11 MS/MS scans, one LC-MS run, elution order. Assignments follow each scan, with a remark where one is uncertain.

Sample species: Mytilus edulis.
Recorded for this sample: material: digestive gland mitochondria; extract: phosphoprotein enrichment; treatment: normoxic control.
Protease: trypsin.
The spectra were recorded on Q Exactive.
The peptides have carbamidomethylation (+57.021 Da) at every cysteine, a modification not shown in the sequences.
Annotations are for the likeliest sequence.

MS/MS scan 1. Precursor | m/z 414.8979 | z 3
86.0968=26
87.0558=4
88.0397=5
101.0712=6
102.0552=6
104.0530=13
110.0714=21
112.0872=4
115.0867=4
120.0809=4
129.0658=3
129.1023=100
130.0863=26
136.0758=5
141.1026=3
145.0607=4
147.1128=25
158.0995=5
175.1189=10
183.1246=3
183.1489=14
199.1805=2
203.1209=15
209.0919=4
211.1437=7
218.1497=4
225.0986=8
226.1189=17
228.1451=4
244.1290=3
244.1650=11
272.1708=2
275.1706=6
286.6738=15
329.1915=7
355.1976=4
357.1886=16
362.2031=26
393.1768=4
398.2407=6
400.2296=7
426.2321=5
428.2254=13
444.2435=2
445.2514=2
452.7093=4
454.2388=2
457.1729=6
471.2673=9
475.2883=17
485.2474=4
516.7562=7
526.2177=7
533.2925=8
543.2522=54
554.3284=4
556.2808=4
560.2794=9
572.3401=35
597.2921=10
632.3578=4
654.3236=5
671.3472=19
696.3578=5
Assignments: 147.1128 -> y1 | 218.1497 -> y2 | 275.1706 -> y3 | 362.2031 -> y4 | 475.2883 -> y5 | 572.3401 -> y6 | 286.6738 -> y6^2 | 228.1451 -> b2 | 357.1886 -> b3 | 428.2254 -> b4 | 543.2522 -> b5 | 671.3472 -> b6 | 129.1023 -> y1-18 | 130.0863 -> y1-17 | 554.3284 -> y6-18 | 654.3236 -> b6-17 | 329.1915 -> a3 | 400.2296 -> a4 | 101.0712 -> int GA-28 | 129.0658 -> int GA | 145.0607 -> int SG | 183.1489 -> int PL-28 | 211.1437 -> int PL | 244.1290 -> int DK | 355.1976 -> int PLSG | 426.2321 -> int PLSGA | 86.0968 -> imm. L/I | 88.0397 -> imm. D | 102.0552 -> imm. E | 112.0872 -> imm. R-17
Candidate: RAEADKPLSGAK (0.99)
Formula: C52H91N17O18; Order not shown by the fragments: R1-A2

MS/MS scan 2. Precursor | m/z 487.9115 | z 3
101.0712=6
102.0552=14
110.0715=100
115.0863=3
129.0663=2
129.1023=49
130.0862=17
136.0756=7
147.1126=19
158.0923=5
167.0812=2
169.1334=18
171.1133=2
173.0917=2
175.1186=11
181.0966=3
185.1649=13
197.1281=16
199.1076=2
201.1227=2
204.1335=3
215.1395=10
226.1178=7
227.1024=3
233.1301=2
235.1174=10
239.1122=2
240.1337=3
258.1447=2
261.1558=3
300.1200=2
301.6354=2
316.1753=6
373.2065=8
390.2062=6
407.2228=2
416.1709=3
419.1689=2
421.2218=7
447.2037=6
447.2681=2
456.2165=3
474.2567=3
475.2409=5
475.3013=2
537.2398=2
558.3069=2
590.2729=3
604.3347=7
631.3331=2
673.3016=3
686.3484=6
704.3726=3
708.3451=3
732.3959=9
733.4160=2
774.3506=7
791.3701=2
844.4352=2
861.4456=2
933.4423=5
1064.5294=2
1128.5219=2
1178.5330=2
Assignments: 147.1126 -> y1 | 373.2065 -> y3 | 474.2567 -> y4 | 1128.5219 -> y9 | 235.1174 -> b2 | 447.2681 -> b4 | 704.3726 -> b6 | 421.2218 -> b7^2 | 129.1023 -> y1-18 | 130.0862 -> y1-17 | 258.1447 -> y2-18 | 1064.5294 -> y9-64 | 316.1753 -> b3-18 | 558.3069 -> b5-18 | 686.3484 -> b6-18 | 169.1334 -> int PV-28 | 171.1133 -> int TP-28 | 181.0966 -> int TP-18 | 197.1281 -> int PV | 199.1076 -> int TP | 227.1024 -> int PE | 101.0712 -> imm. Q | 102.0552 -> imm. E | 110.0715 -> imm. H
Candidate: HPVIEQHM[Oxidation]TPEK (0.99)
Formula: C63H100N18O20S; Order not shown by the fragments: H1-P2, E5-Q6, P10-E11

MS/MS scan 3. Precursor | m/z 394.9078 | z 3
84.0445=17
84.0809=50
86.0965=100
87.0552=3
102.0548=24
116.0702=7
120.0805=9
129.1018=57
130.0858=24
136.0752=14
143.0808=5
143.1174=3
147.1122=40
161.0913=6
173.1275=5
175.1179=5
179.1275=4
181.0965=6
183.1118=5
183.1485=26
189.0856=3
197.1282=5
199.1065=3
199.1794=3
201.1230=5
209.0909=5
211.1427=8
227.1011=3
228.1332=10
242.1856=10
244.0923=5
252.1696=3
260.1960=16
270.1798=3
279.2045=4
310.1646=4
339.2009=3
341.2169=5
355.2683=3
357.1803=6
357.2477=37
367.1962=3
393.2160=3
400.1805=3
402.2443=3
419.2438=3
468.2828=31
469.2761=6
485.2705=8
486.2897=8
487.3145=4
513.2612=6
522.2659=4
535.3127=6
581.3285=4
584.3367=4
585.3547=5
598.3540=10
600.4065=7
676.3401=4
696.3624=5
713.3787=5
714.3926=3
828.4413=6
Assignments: 147.1122 -> y1 | 260.1960 -> y2 | 357.2477 -> y3 | 179.1275 -> y3^2 | 486.2897 -> y4 | 585.3547 -> y5 | 714.3926 -> y6 | 828.4413 -> y7 | 535.3127 -> y9^2 | 242.1856 -> b2 | 355.2683 -> b3 | 598.3540 -> b5 | 129.1018 -> y1-18 | 130.0858 -> y1-17 | 468.2828 -> y4-18 | 581.3285 -> b5-17 | 183.1485 -> int PI-28 | 199.1065 -> int EP-28 | 209.0909 -> int EP-18 | 211.1427 -> int PI | 227.1011 -> int EP | 228.1332 -> int IN | 244.0923 -> int NE | 485.2705 -> int KINE | 84.0445 -> imm. E-18 | 84.0809 -> imm. K-17 | 86.0965 -> imm. L/I | 87.0552 -> imm. N | 102.0548 -> imm. E
Candidate: IKINEVEPIK (0.99)
Formula: C54H95N13O16; Order not shown by the fragments: none

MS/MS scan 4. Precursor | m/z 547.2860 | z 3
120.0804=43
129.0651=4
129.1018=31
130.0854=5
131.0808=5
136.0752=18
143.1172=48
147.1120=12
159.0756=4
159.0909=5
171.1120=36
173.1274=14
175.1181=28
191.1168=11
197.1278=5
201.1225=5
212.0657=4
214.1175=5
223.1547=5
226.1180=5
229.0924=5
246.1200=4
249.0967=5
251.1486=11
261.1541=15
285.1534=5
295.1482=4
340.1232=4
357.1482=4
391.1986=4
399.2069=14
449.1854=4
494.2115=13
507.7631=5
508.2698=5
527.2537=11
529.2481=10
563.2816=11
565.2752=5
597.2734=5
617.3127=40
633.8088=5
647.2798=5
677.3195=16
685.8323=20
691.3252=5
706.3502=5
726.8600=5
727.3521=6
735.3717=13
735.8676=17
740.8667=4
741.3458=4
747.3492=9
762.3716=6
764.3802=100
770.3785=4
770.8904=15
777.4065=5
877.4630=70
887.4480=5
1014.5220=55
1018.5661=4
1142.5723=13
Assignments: 175.1181 -> y1 | 399.2069 -> y3 | 617.3127 -> y5 | 764.3802 -> y6 | 877.4630 -> y7 | 1014.5220 -> y8 | 507.7631 -> y8^2 | 1142.5723 -> y9 | 685.8323 -> y11^2 | 735.3717 -> y12^2 | 770.8904 -> y13^2 | 171.1120 -> b2 | 295.1482 -> y2-17 | 529.2481 -> y4-17 | 747.3492 -> y6-17 | 563.2816 -> y9-17^2 | 677.3195 -> y11-17^2 | 726.8600 -> y12-17^2 | 762.3716 -> y13-17^2 | 143.1172 -> a2 | 214.1175 -> int VN | 223.1547 -> int HL-28 | 229.0924 -> int NN | 251.1486 -> int HL | 285.1534 -> int AVN | 357.1482 -> int NNQ | 494.2115 -> int NNQH | 120.0804 -> imm. F | 508.2698 -> y8^2+i | 735.8676 -> y12^2+i
Candidate: VAVNNQHLFAFSHR (0.99)
Formula: C74H110N24O19; Order not shown by the fragments: A10-F11, S12-H13

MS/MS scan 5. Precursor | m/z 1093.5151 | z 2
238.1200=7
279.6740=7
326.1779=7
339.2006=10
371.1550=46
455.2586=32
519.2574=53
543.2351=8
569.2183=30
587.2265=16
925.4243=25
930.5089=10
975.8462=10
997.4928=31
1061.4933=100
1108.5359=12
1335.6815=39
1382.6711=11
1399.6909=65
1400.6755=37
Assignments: 519.2574 -> y4 | 1061.4933 -> y9 | 1399.6909 -> y12 | 997.4928 -> b10 | 455.2586 -> y4-64 | 1335.6815 -> y12-64 | 1382.6711 -> y12-17 | 1108.5359 -> b11-17 | 339.2006 -> int PLQ | 371.1550 -> int PSAD | 587.2265 -> int PSADSE
Candidate: SIPSADSEPLQPTTQDPM[Oxidation]QK (0.60)

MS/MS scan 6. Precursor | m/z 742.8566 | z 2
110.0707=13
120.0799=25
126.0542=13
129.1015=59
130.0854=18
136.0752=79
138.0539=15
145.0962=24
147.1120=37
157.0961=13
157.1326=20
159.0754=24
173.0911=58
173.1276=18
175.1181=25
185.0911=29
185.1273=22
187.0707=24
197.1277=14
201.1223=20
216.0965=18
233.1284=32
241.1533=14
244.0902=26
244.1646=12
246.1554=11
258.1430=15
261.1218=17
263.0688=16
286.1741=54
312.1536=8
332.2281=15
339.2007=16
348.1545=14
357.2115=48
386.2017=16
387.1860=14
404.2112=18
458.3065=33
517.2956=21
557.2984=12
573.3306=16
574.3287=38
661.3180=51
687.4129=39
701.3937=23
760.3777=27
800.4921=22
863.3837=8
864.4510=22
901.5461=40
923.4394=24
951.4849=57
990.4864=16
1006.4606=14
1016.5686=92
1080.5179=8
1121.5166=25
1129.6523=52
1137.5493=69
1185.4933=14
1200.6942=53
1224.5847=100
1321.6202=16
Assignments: 147.1120 -> y1 | 244.1646 -> y2 | 990.4864 -> y9 | 1137.5493 -> y10 | 201.1223 -> b2 | 348.1545 -> b3 | 129.1015 -> y1-18 | 130.0854 -> y1-17 | 173.1276 -> a2 | 120.0799 -> imm. F
Candidate: TVM[Oxidation]FSMDLGDKPK (0.90)
Formula: C64H105N15O21S2; Order not shown by the fragments: T1-V2, S5-K11

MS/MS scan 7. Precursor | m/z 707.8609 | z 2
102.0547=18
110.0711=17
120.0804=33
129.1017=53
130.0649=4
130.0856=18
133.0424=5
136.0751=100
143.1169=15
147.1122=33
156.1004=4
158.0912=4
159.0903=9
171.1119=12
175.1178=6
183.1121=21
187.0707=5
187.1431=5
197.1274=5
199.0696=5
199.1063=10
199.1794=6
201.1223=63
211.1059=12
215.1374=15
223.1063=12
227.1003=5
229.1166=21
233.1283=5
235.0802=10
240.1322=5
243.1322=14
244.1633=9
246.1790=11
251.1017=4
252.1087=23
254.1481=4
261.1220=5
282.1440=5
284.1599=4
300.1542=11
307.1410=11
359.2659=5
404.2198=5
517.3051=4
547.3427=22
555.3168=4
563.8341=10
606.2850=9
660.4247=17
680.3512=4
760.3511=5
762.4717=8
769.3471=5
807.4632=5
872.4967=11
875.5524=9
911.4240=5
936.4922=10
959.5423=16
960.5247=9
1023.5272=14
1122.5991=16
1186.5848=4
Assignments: 147.1122 -> y1 | 246.1790 -> y2 | 359.2659 -> y3 | 547.3427 -> y5 | 660.4247 -> y6 | 807.4632 -> y7 | 936.4922 -> y8 | 1023.5272 -> y9 | 1186.5848 -> y10 | 229.1166 -> b2 | 129.1017 -> y1-18 | 130.0856 -> y1-17 | 872.4967 -> y8-64 | 1122.5991 -> y10-64 | 211.1059 -> b2-18 | 102.0547 -> a1 | 201.1223 -> a2 | 187.1431 -> int TL-28 | 197.1274 -> int TL-18 | 215.1374 -> int TL | 223.1063 -> int YS-28 | 251.1017 -> int YS | 136.0751 -> imm. Y
Candidate: EVYSEM[Oxidation]ISTLVK (0.99)
Formula: C62H103N13O22S; Order not shown by the fragments: E1-V2, S8-T9

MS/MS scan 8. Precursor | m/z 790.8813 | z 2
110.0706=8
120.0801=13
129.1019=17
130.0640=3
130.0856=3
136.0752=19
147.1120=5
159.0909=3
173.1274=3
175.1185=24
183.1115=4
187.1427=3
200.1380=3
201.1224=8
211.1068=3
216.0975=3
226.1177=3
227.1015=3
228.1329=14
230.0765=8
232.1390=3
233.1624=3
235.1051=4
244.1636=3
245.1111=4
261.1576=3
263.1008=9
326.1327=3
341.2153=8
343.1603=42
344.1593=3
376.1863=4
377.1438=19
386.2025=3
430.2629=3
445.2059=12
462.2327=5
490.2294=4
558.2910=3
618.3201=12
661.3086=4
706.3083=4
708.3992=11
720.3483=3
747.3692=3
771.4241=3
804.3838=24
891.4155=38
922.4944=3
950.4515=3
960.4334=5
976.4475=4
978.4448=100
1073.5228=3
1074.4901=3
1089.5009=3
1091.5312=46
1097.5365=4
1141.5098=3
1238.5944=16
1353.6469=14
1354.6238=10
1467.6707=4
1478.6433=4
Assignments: 175.1185 -> y1 | 618.3201 -> y5 | 747.3692 -> y6 | 804.3838 -> y7 | 891.4155 -> y8 | 978.4448 -> y9 | 1091.5312 -> y10 | 1238.5944 -> y11 | 1467.6707 -> y13 | 228.1329 -> b2 | 343.1603 -> b3 | 490.2294 -> b4 | 386.2025 -> y3-17 | 960.4334 -> y9-18 | 1073.5228 -> y10-18 | 211.1068 -> b2-17 | 326.1327 -> b3-17 | 200.1380 -> a2 | 462.2327 -> a4 | 173.1274 -> int LS-28 | 183.1115 -> int LS-18 | 201.1224 -> int LS | 216.0975 -> int TN | 230.0765 -> int ND | 233.1624 -> int FL-28 | 235.1051 -> int DF-28 | 261.1576 -> int FL | 263.1008 -> int DF | 376.1863 -> int DFL | 377.1438 -> int NDF | 120.0801 -> imm. F
Candidate: LNDFLSSGETNLDR (0.99)
Formula: C66H105N19O26; Order not shown by the fragments: T10-D13

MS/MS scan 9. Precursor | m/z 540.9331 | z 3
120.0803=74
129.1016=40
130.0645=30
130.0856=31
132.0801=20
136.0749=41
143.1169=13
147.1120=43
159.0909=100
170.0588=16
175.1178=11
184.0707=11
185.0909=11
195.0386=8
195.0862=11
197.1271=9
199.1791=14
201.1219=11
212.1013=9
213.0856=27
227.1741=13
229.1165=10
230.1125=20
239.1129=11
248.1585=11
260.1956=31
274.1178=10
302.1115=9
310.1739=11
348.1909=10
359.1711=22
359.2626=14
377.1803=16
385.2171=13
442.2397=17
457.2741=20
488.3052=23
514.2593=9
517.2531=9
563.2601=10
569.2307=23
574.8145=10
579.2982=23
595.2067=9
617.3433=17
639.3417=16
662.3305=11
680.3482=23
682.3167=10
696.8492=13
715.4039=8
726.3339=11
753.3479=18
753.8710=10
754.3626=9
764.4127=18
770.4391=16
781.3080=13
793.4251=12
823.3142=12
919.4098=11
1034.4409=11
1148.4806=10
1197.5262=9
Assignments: 147.1120 -> y1 | 260.1956 -> y2 | 359.2626 -> y3 | 488.3052 -> y4 | 617.3433 -> y5 | 764.4127 -> y6 | 574.8145 -> y9^2 | 639.3417 -> y10^2 | 696.8492 -> y11^2 | 753.8710 -> y12^2 | 129.1016 -> y1-18 | 130.0856 -> y1-17 | 514.2593 -> int DERL | 120.0803 -> imm. F
Candidate: NNDERLDFEEVLK (0.99)
Formula: C69H109N19O26; Order not shown by the fragments: R5-D7
Probable co-eluting peptide: QTFWPDWDECITHGHTK [z=4] - 230.1125 -> b2 | 248.1585 -> y2 | 377.1803 -> b3 | 385.2171 -> y3 | 442.2397 -> y4 | 563.2601 -> b4 | 579.2982 -> y5 | 680.3482 -> y6 | 793.4251 -> y7 | 1197.5262 -> y10

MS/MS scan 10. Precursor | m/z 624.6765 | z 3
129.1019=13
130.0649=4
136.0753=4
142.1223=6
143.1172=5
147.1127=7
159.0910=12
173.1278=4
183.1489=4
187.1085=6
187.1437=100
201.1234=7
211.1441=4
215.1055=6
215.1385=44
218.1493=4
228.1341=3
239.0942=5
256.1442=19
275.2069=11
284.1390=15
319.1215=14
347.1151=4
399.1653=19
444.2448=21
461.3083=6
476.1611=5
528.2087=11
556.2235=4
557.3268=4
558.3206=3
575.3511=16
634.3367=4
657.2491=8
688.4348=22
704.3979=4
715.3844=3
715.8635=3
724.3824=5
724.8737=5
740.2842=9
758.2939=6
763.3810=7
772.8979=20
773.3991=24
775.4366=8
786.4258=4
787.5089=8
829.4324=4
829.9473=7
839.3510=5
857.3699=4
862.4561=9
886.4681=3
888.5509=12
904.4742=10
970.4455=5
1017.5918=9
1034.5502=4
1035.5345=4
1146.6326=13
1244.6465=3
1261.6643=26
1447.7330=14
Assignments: 147.1127 -> y1 | 275.2069 -> y2 | 461.3083 -> y4 | 575.3511 -> y5 | 688.4348 -> y6 | 787.5089 -> y7 | 888.5509 -> y8 | 1017.5918 -> y9 | 1146.6326 -> y10 | 1261.6643 -> y11 | 1447.7330 -> y12 | 724.3824 -> y12^2 | 772.8979 -> y13^2 | 215.1385 -> b2 | 129.1019 -> y1-18 | 558.3206 -> y5-17 | 1244.6465 -> y11-17 | 715.8635 -> y12-17^2 | 187.1437 -> a2 | 173.1278 -> int TV-28 | 183.1489 -> int LP-28 | 187.1085 -> int SV | 201.1234 -> int TV | 211.1441 -> int LP | 228.1341 -> int IN | 256.1442 -> int PW-28 | 284.1390 -> int PW | 399.1653 -> int PWD | 528.2087 -> int PWDE | 657.2491 -> int PWDEE | 758.2939 -> int PWDEET | 159.0910 -> imm. W | 773.3991 -> y13^2+i
Candidate: TILPWDEETVINSVKK (0.99)
Formula: C85H138N20O27; Order not shown by the fragments: T1-I2, S13-V14

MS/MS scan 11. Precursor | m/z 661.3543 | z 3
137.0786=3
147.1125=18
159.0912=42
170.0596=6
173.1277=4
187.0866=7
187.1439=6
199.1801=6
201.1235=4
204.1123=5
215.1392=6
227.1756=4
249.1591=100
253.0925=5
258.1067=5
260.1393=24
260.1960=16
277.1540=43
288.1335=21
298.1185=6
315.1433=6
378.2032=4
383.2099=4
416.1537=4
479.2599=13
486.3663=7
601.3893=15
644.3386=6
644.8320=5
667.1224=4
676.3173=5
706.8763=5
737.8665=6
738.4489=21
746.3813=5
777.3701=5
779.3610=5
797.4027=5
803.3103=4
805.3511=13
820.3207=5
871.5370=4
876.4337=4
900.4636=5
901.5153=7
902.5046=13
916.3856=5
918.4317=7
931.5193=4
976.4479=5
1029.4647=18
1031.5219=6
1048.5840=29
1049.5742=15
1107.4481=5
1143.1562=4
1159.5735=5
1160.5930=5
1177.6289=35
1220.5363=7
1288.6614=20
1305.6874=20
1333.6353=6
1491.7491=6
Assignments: 147.1125 -> y1 | 260.1960 -> y2 | 187.1439 -> y3^2 | 486.3663 -> y4 | 601.3893 -> y5 | 738.4489 -> y6 | 901.5153 -> y7 | 1048.5840 -> y8 | 1177.6289 -> y9 | 1305.6874 -> y10 | 1491.7491 -> y11 | 746.3813 -> y11^2 | 277.1540 -> b2 | 1160.5930 -> y9-17 | 1288.6614 -> y10-17 | 644.3386 -> y10-18^2 | 644.8320 -> y10-17^2 | 737.8665 -> y11-17^2 | 249.1591 -> a2 | 199.1801 -> int LL-28 | 215.1392 -> int IT | 227.1756 -> int LL | 253.0925 -> int HD | 258.1067 -> int QE | 260.1393 -> int TW-28 | 288.1335 -> int TW | 315.1433 -> int WQ | 378.2032 -> int YIT | 416.1537 -> int YHD | 479.2599 -> int HDLL | 159.0912 -> imm. W
Candidate: IYITWQEFYHDLLLK (0.99)
Formula: C98H140N20O24; Order not shown by the fragments: I1-Y2, I3-T4